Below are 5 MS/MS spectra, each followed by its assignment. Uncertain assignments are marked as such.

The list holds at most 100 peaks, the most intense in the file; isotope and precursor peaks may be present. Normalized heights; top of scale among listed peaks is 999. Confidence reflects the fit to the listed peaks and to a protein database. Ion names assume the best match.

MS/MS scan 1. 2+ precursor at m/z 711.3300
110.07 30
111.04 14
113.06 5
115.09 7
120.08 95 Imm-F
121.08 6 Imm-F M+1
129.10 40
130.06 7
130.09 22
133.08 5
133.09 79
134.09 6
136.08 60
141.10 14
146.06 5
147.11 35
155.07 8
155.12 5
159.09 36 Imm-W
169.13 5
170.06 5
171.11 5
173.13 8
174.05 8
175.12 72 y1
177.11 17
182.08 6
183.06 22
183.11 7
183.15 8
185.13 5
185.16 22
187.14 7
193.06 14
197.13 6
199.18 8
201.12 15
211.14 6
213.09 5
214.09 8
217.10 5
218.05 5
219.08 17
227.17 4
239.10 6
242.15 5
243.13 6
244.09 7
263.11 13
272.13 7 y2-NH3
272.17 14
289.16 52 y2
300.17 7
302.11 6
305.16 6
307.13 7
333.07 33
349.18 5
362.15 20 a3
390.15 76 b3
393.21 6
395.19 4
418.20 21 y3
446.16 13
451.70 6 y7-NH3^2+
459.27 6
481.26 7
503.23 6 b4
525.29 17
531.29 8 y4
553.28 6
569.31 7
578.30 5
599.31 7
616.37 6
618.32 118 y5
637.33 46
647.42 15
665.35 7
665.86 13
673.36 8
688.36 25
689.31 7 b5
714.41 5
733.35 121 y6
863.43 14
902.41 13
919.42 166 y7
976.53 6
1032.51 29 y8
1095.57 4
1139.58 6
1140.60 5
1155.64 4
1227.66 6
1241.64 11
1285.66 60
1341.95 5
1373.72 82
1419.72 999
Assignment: C(+39.99)FVIWDSIENR
Match probability: 0.70

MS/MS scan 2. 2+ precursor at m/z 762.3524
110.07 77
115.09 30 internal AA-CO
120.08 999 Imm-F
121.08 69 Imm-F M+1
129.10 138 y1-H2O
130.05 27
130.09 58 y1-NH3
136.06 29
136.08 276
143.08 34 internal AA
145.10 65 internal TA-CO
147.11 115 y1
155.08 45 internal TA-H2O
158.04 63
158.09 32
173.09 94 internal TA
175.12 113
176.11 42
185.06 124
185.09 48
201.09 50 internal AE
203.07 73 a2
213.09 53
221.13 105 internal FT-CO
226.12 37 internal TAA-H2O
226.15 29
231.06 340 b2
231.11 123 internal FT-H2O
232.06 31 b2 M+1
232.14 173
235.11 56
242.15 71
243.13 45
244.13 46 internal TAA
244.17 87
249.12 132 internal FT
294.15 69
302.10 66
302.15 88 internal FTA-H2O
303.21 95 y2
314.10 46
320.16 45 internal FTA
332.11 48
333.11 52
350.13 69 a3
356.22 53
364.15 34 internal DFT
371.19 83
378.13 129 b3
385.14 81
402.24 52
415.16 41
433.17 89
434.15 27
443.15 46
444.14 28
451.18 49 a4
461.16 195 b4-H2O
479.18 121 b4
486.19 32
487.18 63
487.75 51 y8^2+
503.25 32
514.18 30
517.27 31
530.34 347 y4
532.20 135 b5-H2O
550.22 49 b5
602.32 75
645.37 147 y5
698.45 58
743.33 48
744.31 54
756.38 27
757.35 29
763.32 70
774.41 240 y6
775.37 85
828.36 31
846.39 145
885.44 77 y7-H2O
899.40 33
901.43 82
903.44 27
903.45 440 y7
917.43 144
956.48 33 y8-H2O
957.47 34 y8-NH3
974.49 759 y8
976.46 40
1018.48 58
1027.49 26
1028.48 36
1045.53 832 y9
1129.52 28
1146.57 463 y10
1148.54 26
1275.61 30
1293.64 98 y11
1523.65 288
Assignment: N(+0.98)DFTAAEEDQVRK
Match probability: 0.99

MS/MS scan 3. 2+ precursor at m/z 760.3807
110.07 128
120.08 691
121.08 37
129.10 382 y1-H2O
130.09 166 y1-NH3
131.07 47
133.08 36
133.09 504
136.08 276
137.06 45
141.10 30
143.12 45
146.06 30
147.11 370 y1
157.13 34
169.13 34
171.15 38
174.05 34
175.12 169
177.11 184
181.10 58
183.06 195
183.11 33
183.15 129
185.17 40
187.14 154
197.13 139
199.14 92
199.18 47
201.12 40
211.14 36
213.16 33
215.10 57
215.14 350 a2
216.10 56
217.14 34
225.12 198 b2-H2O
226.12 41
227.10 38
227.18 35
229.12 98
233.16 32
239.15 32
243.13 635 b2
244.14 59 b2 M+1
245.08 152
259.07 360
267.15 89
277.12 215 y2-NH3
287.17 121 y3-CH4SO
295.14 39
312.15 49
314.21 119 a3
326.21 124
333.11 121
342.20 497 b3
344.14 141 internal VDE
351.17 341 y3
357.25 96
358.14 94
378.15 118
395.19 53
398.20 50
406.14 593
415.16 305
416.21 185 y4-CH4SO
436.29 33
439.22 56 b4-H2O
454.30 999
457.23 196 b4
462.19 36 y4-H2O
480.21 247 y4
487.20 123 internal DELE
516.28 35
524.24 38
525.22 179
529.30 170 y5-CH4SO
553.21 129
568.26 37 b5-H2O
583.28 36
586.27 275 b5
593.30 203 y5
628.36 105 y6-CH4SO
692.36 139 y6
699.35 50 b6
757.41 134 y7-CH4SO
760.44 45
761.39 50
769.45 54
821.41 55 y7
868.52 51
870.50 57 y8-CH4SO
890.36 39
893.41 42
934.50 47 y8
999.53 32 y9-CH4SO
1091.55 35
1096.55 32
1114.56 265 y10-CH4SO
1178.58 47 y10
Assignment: (+27.99)-TLVDELEVIEGM(+15.99)K
Match probability: 0.90

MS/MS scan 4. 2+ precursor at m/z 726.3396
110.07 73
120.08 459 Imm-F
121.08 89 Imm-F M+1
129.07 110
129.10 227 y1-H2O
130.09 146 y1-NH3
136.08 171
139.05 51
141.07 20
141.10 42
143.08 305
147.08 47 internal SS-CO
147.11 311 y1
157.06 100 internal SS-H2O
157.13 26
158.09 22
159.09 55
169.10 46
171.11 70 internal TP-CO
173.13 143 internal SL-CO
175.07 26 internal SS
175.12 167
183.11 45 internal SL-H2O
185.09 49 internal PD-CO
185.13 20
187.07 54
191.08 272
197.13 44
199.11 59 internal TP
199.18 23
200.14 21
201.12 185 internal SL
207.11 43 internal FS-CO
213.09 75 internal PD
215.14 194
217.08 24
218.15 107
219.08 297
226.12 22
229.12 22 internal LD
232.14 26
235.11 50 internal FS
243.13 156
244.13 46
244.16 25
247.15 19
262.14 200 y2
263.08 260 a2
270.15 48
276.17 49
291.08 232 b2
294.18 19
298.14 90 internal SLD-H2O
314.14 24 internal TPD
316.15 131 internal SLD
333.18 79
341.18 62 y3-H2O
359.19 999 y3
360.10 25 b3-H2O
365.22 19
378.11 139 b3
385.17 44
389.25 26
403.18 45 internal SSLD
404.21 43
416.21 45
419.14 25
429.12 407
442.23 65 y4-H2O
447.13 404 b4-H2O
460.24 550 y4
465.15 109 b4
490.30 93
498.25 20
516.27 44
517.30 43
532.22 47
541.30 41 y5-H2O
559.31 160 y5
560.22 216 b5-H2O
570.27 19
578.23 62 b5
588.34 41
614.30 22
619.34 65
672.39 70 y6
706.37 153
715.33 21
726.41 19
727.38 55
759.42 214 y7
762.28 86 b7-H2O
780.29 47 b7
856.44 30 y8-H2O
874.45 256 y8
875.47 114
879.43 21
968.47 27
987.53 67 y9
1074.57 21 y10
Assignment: C(+39.99)FSSLDSIVTPDK
Match probability: 0.75

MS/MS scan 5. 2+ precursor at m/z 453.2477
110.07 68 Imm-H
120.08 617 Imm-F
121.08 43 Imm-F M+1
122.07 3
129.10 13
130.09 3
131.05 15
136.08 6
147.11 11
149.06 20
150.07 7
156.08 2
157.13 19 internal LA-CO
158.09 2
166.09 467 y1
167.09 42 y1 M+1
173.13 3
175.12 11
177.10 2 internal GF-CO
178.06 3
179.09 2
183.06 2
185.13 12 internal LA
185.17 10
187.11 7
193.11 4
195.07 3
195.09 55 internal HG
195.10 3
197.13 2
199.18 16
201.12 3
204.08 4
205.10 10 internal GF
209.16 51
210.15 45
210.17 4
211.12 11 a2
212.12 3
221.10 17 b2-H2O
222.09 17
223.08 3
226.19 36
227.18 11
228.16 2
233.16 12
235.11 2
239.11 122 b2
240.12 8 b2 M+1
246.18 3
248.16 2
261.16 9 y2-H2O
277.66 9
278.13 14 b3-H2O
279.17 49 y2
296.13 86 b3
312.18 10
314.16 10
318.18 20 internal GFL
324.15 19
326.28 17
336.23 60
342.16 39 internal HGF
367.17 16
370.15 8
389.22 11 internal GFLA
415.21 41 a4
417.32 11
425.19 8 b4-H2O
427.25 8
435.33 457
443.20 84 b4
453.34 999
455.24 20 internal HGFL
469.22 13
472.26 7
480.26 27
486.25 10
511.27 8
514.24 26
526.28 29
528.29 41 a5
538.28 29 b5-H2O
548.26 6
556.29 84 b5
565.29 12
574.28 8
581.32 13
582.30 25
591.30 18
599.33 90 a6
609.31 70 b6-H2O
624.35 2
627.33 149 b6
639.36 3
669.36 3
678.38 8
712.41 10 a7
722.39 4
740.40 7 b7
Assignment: THGFLALF
Match probability: 0.99

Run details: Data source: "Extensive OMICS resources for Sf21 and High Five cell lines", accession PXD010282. The study covers Spodoptera frugiperda and Trichoplusia ni. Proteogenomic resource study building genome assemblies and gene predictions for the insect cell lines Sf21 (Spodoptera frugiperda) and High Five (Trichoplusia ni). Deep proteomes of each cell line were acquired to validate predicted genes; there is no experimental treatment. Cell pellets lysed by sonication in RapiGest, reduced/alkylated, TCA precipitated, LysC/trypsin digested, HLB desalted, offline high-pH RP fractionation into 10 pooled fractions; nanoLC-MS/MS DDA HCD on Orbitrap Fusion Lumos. Cleaved with trypsin. The software merged each recognised isotope cluster into one peak at charge 1.